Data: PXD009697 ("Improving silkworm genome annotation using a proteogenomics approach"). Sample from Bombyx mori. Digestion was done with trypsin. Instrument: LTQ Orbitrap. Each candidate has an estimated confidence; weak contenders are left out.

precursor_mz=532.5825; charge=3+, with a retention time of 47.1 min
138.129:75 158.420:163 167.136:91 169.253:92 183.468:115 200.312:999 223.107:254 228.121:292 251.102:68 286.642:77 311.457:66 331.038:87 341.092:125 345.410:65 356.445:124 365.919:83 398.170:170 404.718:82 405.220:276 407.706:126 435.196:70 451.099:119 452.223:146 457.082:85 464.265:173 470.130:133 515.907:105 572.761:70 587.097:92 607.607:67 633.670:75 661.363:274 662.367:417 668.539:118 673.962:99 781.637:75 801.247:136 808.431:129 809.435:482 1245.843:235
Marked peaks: a2 at 251.102, y3-17 at 435.196, y3 at 452.223
Best hit: YDN[Deamidated]DVLFYIYNR [outside chance]